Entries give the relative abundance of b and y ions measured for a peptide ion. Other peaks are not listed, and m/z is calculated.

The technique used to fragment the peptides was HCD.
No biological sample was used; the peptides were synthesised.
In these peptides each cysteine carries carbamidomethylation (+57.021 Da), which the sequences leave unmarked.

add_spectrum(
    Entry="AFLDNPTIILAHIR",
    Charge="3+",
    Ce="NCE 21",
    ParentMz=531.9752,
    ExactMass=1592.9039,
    msms=[(219.113,35,"b2"),(332.197,5,"b3"),(425.262,2,"y3"),(447.224,2,"b4"),(496.299,4,"y4"),(517.329,15,"y9^2+"),(561.267,1,"b5"),(574.351,15,"y10^2+"),(609.383,4,"y5"),(631.864,42,"y11^2+"),(688.406,100,"y12^2+"),(722.467,4,"y6"),(761.941,3,"y13^2+")]
)

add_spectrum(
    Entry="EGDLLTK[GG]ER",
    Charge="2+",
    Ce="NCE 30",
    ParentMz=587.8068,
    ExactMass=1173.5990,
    msms=[(175.119,6,"y1"),(187.071,1,"b2"),(302.098,21,"b3"),(304.162,10,"y2"),(380.719,4,"y5^2+"),(415.182,7,"b4"),(437.261,2,"y6^2+"),(494.775,1,"y7^2+"),(523.285,1,"y8^2+"),(528.266,3,"b5"),(546.299,22,"y3"),(647.347,100,"y4"),(760.431,55,"y5"),(873.515,10,"y6"),(988.542,5,"y7"),(1045.564,2,"y8")]
)

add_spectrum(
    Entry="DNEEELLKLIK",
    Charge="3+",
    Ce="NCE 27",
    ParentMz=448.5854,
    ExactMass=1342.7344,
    msms=[(147.113,53,"y1"),(187.144,1,"y3^2+"),(230.077,44,"b2"),(251.192,31,"y4^2+"),(260.197,25,"y2"),(307.734,29,"y5^2+"),(359.120,5,"b3"),(364.276,44,"y6^2+"),(373.281,39,"y3"),(428.797,75,"y7^2+"),(493.318,53,"y8^2+"),(501.376,31,"y4"),(557.840,100,"y9^2+"),(614.460,30,"y5"),(614.861,18,"y10^2+"),(617.205,1,"b5"),(727.544,19,"y6"),(730.289,1,"b6"),(856.587,14,"y7")]
)

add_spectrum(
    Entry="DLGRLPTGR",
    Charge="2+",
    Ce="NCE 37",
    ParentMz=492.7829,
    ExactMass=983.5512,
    msms=[(175.119,14,"y1"),(229.118,10,"b2"),(232.140,3,"y2"),(286.140,2,"b3"),(333.188,2,"y3"),(350.217,2,"y6^2+"),(378.727,6,"y7^2+"),(430.241,38,"y4"),(435.269,100,"y8^2+"),(442.241,12,"b4"),(543.325,21,"y5"),(555.325,5,"b5"),(753.425,2,"b7"),(810.447,3,"b8")]
)

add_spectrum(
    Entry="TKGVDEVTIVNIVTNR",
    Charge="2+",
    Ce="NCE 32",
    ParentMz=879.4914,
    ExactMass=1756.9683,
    msms=[(175.119,13,"y1"),(230.150,35,"b2"),(287.171,11,"b3"),(289.162,5,"y2"),(386.240,10,"b4"),(390.210,12,"y3"),(489.278,17,"y4"),(501.267,13,"b5"),(602.362,6,"y5"),(630.309,11,"b6"),(716.405,28,"y6"),(729.378,13,"b7"),(815.473,49,"y7"),(828.968,15,"y15^2+"),(830.425,6,"b8"),(928.557,32,"y8"),(943.509,7,"b9"),(1029.605,100,"y9"),(1042.578,4,"b10"),(1128.674,43,"y10"),(1156.621,3,"b11"),(1257.716,38,"y11"),(1372.743,64,"y12"),(1471.812,10,"y13"),(1528.833,68,"y14")]
)

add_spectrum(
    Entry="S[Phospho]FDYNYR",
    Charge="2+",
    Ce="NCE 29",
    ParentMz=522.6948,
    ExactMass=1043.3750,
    msms=[(175.119,6,"y1"),(308.148,1,"y4^2+"),(315.074,2,"b2"),(338.182,10,"y2"),(430.101,2,"b3"),(439.196,2,"y6^2+"),(452.225,23,"y3"),(615.289,100,"y4"),(730.315,79,"y5"),(877.384,14,"y6")]
)

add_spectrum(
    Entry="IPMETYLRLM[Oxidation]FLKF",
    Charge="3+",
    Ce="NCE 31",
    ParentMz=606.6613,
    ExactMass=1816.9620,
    msms=[(166.086,40,"y1"),(211.144,26,"b2"),(294.181,40,"y2"),(407.265,6,"y3"),(542.323,9,"y8^2+"),(623.854,11,"y9^2+"),(632.825,14,"b10^2+"),(674.378,43,"y10^2+"),(706.359,34,"b11^2+"),(738.900,83,"y11^2+"),(762.901,6,"b12^2+"),(804.420,83,"y12^2+"),(852.946,100,"y13^2+"),(970.554,3,"y7"),(1347.749,6,"y10"),(1411.711,11,"b11")]
)

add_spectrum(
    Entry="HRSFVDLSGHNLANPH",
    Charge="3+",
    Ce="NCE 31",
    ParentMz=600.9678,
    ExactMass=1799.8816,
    msms=[(156.077,100,"y1"),(253.130,72,"y2"),(294.167,3,"b2"),(314.172,3,"b5^2+"),(367.172,4,"y3"),(371.685,27,"b6^2+"),(401.701,23,"y7^2+"),(428.227,9,"b7^2+"),(430.212,11,"y8^2+"),(438.210,16,"y4"),(471.743,7,"b8^2+"),(473.728,12,"y9^2+"),(500.254,5,"b9^2+"),(530.270,22,"y10^2+"),(551.294,16,"y5"),(568.783,24,"b10^2+"),(625.805,63,"b11^2+"),(627.336,9,"b5"),(665.337,27,"y6"),(682.347,28,"b12^2+"),(717.865,42,"b13^2+"),(742.363,49,"b6"),(774.887,99,"b14^2+"),(823.413,13,"b15^2+"),(832.419,5,"y15^2+"),(855.447,9,"b7"),(859.417,6,"y8"),(942.479,7,"b8"),(946.449,5,"y9"),(999.501,28,"b9")]
)

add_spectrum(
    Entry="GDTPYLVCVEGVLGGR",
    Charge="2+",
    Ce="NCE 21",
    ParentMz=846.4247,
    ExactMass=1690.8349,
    msms=[(232.140,3,"y2"),(274.103,3,"b3"),(289.162,13,"y3"),(402.246,12,"y4"),(534.219,5,"b5"),(558.336,15,"y6"),(647.304,10,"b6"),(687.378,25,"y7"),(709.877,100,"y13^2+"),(746.372,24,"b7"),(760.401,22,"y14^2+"),(786.447,22,"y8"),(906.403,10,"b8"),(946.477,59,"y9"),(1005.471,11,"b9"),(1045.546,32,"y10"),(1134.514,6,"b10"),(1158.630,15,"y11"),(1290.604,4,"b12"),(1321.693,4,"y12"),(1403.688,5,"b13"),(1418.746,5,"y13"),(1460.709,2,"b14")]
)

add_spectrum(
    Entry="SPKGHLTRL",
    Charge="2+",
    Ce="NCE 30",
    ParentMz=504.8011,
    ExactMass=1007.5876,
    msms=[(185.092,18,"b2"),(313.187,14,"b3"),(320.200,4,"y5^2+"),(348.711,9,"y6^2+"),(370.208,9,"b4"),(389.251,10,"y3"),(412.759,92,"y7^2+"),(439.254,10,"b8^2+"),(461.285,65,"y8^2+"),(502.335,21,"y4"),(507.267,4,"b5"),(639.394,18,"y5"),(696.415,100,"y6"),(824.510,35,"y7")]
)

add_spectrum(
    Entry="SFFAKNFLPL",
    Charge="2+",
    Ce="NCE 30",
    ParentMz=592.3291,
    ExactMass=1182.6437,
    msms=[(229.155,100,"y2"),(235.108,7,"b2"),(342.239,1,"y3"),(382.176,6,"b3"),(453.213,3,"b4"),(581.308,2,"b5"),(695.351,3,"b6"),(802.482,2,"y7"),(842.420,9,"b7"),(949.551,2,"y8"),(955.504,11,"b8")]
)

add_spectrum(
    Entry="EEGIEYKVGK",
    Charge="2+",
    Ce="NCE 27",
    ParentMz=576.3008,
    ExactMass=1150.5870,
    msms=[(147.113,42,"y1"),(204.134,39,"y2"),(259.092,25,"b2"),(303.203,20,"y3"),(316.114,20,"b3"),(431.298,14,"y4"),(447.258,38,"y8^2+"),(511.779,20,"y9^2+"),(594.361,50,"y5"),(723.404,100,"y6"),(836.488,15,"y7"),(893.509,81,"y8"),(1005.489,16,"b9")]
)